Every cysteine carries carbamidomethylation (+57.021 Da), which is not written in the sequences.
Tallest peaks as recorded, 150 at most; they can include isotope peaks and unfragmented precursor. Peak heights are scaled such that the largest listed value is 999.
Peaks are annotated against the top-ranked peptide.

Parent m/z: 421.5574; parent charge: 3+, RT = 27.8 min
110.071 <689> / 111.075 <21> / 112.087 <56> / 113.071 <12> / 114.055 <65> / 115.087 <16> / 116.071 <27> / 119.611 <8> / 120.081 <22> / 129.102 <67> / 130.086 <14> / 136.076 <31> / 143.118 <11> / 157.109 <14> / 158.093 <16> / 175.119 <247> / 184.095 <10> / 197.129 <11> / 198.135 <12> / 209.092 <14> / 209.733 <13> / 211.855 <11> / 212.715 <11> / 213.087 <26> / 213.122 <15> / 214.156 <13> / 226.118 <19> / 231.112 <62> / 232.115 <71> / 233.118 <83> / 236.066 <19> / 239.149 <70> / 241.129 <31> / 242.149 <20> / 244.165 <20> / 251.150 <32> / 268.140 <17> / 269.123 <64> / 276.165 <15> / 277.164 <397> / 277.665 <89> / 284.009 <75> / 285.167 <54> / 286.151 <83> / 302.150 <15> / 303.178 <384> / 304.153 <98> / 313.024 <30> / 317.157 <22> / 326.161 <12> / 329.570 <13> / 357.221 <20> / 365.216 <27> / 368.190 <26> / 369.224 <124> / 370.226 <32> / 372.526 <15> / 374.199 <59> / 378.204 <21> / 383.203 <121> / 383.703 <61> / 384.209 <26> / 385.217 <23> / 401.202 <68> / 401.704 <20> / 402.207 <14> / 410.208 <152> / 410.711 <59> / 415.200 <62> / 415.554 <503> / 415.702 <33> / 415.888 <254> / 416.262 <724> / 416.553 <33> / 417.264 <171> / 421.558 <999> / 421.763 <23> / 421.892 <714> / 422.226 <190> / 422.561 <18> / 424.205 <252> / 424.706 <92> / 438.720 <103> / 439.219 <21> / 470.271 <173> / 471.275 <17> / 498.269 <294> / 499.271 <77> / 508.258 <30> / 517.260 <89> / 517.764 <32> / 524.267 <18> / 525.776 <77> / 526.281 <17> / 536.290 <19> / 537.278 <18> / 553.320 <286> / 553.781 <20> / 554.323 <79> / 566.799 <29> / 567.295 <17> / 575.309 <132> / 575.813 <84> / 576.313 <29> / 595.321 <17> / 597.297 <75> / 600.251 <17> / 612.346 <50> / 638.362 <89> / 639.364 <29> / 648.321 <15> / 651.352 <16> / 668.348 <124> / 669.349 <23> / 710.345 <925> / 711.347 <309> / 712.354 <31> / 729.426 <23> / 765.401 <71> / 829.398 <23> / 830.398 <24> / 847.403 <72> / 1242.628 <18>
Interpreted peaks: 175.12 is y1 +R; 303.18 is y2 +Q; 416.26 is y3 +L; 553.32 is y4 +H; 277.16 is y4^2; 668.35 is y5 +D; 765.40 is y6 +P; 383.20 is y6^2; 525.78 is y8^2 +RE; 575.31 is y9^2 +V; 114.06 is b1 +[+42.0106]-A; 213.12 is b2 +V; 369.22 is b3 +R; 498.27 is b4 +E; 595.32 is b5 +P; 710.35 is b6 +D; 847.40 is b7 +H; 424.21 is b7^2; 157.11 is y1-H2O; 158.09 is y1-NH3; 285.17 is y2-H2O; 286.15 is y2-NH3; 536.29 is y4-NH3; 326.16 is y5-NH3^2; 374.20 is y6-H2O^2; 438.72 is y7-H2O^2; 517.26 is y8-NH3^2; 566.80 is y9-NH3^2; 829.40 is b7-H2O; 415.20 is b7-H2O^2; 470.27 is a4; 415.55 is precursor-H2O^3; 421.56 is precursor^3; 213.09 is internal PD; 214.16 is internal LQ-CO; 242.15 is internal LQ; 251.15 is internal HL; 385.22 is internal VRE; 110.07 is immonium H; 112.09 is immonium R-NH3; 111.08 is immonium H 13C; 277.67 is y4^2 13C; 370.23 is b3 13C; 383.70 is y6^2 13C; 415.70 is b7-H2O^2 13C; 415.89 is precursor-H2O^3 13C; 417.26 is y3 13C; 421.89 is precursor^3 13C; 422.23 is precursor^3 13C2; 422.56 is precursor^3 13C3; 424.71 is b7^2 13C; 439.22 is y7-H2O^2 13C; 471.28 is a4 13C; 499.27 is b4 13C; 517.76 is y8-NH3^2 13C; 526.28 is y8^2 13C; 554.32 is y4 13C; 575.81 is y9^2 13C; 576.31 is y9^2 13C2; 669.35 is y5 13C; 711.35 is b6 13C; 712.35 is b6 13C2; 830.40 is b7-H2O 13C
Peptide candidates:
- [+42.0106]-AVREPDHLQR: 99%
PTMs: acetylation on the N-terminus
Error: -1.9 ppm
Intensity explained: 83%
Protein: Histo-blood group ABO system transferase (ABO, P16442)
Species: Homo sapiens

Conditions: The biological material was derived from Homo sapiens. Fragmentation was done with HCD.